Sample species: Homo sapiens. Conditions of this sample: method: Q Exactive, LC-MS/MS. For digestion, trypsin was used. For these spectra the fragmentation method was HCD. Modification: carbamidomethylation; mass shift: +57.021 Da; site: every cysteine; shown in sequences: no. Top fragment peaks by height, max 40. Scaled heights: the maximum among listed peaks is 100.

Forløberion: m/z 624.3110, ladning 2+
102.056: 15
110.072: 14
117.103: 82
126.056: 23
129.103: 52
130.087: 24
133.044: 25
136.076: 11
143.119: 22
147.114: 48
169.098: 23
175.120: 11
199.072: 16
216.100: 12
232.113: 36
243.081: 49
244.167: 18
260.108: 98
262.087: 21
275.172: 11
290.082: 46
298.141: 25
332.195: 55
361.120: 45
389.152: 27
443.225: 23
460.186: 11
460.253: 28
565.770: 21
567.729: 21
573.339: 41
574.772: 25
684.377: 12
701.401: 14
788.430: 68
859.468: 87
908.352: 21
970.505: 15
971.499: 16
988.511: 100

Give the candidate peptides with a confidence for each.
VCQ(+0.98)ASQLQGQK
Confidence in the match: 99%

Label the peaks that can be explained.
988.511 is y9+, 260.108 is b2+, 859.468 is y8+, 788.430 is y7+, 332.195 is y3+, 129.103 is y1-H2O+, 147.114 is y1+, 290.082 is int(CQ(+0.98)), 361.120 is int(CQ(+0.98)A), 573.339 is y5+, 232.113 is a2+, 460.253 is y4+, 389.152 is b3+, 133.044 is imm(C(cam)), 574.772 is y10++, 130.087 is y1-NH3+, 443.225 is y4-NH3+, 565.770 is y10-H2O++, 262.087 is int(CQ(+0.98)-CO), 970.505 is y9-H2O+, 701.401 is y6+, 216.100 is int(SQ), 684.377 is y6-NH3+, 460.186 is b4+, 275.172 is y2+

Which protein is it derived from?
A-kinase anchor protein 1, mitochondrial (AKAP1, Q92667), residues 375 to 385.